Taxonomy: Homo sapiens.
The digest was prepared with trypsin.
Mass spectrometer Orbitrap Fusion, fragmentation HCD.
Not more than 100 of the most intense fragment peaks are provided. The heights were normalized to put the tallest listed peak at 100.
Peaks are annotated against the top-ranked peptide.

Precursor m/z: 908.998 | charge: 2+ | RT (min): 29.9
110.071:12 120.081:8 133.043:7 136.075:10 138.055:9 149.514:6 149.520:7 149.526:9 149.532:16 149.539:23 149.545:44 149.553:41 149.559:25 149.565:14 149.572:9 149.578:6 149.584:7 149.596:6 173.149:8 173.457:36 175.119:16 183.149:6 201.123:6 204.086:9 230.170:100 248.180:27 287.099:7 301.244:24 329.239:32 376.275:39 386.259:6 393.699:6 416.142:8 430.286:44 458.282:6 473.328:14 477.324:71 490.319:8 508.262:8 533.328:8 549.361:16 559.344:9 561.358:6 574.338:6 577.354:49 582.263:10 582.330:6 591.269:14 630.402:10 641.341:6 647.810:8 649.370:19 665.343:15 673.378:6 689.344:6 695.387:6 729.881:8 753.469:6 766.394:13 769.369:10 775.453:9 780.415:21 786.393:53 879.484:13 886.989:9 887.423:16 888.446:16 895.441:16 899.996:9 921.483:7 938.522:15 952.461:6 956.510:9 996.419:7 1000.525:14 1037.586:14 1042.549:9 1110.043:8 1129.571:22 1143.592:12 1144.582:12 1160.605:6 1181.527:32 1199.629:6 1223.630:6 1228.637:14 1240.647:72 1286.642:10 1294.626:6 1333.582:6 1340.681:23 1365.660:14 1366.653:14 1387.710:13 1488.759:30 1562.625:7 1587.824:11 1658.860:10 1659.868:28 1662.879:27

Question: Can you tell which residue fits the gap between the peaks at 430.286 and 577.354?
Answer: The interval measures 147.068 and matches phenylalanine (F), residue mass 147.068.

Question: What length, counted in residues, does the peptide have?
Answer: A total of 12 residues.

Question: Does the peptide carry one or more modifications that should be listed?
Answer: Yes. What should be reported: a TMT 6/10/11-plex tag on the N-terminus and a TMT 6/10/11-plex tag on K12.

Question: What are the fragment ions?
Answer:
immonium F: 120.08
immonium Y: 136.08
cleaved tag: 230.17
a1: 301.24
b1: 329.24
y1: 376.28
b2: 430.29
y2: 477.32
a3: 549.36
b3-H2O: 559.34
y3-H2O: 574.34
b3: 577.35
y4: 649.37
b5: 775.45
y5: 780.42
y6: 879.48
precursor-H2O^2: 900.00
b6: 938.52
b7: 1037.59
y7: 1042.55
y8: 1143.59
y9-NH3: 1223.63
y9: 1240.65
b10: 1340.68
y10: 1387.71
y11: 1488.76

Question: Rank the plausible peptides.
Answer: (+229.16)-VTFPTYVMGDTK(+229.16) - firm

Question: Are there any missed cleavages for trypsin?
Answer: Zero.

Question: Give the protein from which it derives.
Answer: Isoform 3 of Calcium-binding tyrosine phosphorylation-regulated protein (CABYR, O75952-3), residues 242 to 253.

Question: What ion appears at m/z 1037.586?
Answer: Assignment for m/z 1037.586: b7, i.e. the first 7 residues (VTFPTYV), charge 1+.